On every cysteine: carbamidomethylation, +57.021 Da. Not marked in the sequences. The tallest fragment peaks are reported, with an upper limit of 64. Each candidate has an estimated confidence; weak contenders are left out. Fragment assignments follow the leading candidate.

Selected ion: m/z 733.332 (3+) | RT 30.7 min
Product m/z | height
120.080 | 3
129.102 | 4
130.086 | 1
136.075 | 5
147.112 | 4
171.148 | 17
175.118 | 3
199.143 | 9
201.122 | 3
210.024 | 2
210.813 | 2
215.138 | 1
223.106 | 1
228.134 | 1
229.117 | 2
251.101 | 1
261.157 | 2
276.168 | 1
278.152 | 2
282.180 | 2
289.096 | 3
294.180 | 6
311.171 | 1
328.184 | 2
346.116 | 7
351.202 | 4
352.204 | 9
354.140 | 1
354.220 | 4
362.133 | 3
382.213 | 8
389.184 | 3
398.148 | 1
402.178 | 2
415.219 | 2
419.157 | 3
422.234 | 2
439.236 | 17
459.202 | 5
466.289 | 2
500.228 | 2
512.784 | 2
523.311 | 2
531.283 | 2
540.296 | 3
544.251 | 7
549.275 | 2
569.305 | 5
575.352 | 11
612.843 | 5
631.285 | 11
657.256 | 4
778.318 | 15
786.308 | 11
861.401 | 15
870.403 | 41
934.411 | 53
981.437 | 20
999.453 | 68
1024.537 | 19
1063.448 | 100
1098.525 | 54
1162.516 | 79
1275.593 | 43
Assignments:
mz,ion
147.112,y1
278.152,y2
544.251,y4
631.285,y5
778.318,y6
934.411,y8
1063.448,y9
1162.516,y10
1275.593,y11
199.143,b2
328.184,b3
415.219,b4
129.102,y1-H2O
130.086,y1-NH3
389.184,y3-H2O
870.403,y8-CH4SO
999.453,y9-CH4SO
1098.525,y10-CH4SO
171.148,a2
201.122,internal VE-CO
223.106,internal SY-CO
229.117,internal VE
251.101,internal SY
289.096,internal CQ
346.116,internal GCQ
354.140,internal SHE
398.148,internal HEM
402.178,internal CQL
459.202,internal GCQL
136.075,imm Y
Top hit: VVESYGCQLVEGVM(ox)SHEMK, 99%
Elemental formula: C92H148N24O32S3
Monoisotopic mass: 2196.9854 Da
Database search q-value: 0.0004
Source protein: Peptidase M24 domain-containing protein (PPAR00522_LOCUS16240, A0A7S0V915)
Position in protein: 173-191
Measured neutral mass: 2196.974 Da
Order not fixed by the main ion series: Y5-Q8, G12-V13, H16-E17

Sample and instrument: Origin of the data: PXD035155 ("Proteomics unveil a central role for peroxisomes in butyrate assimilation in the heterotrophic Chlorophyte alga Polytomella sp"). Sample source (organism): Polytomella sp. SAG 198.80. Experimental condition: strain: SAG 198.80; material: cells; medium: HAP medium with acetate (1 gC/L); time: exponential growth phase. The protein sample was treated with trypsin for digestion. Instrument for these spectra: Q Exactive HF.